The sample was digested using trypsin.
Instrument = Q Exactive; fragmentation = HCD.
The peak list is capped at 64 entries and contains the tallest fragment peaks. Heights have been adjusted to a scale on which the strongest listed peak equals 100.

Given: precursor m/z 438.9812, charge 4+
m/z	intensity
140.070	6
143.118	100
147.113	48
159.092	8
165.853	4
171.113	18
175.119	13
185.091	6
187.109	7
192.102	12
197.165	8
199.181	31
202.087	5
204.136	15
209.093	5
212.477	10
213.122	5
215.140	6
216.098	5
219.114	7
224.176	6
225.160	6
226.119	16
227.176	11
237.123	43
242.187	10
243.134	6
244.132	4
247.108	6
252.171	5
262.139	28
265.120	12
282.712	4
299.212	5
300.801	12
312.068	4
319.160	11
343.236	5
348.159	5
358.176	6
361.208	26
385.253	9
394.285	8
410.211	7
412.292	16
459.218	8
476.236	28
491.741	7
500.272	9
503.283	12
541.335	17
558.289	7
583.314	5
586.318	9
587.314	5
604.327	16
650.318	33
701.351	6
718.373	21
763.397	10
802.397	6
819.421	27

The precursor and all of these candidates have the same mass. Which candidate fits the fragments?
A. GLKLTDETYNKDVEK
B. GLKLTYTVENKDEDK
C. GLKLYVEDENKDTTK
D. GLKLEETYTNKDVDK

The answer is D.

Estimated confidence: 99%
Annotated peaks: 147.113 y1; 262.139 y2; 361.208 y3; 476.236 y4; 604.327 y5; 718.373 y6; 819.421 y7; 410.211 y7²⁺; 491.741 y8²⁺; 171.113 b2; 299.212 b3; 412.292 b4; 541.335 b5; 244.132 y2-H2O; 586.318 y5-H2O; 701.351 y6-NH3; 802.397 y7-NH3; 394.285 b4-H2O; 143.118 a2; 215.140 internal LE-CO; 216.098 internal TN; 237.123 internal TY-CO; 242.187 internal LK; 243.134 internal LE; 247.108 internal TY-H2O; 265.120 internal TY; 459.218 internal TNKD; 500.272 internal KLEE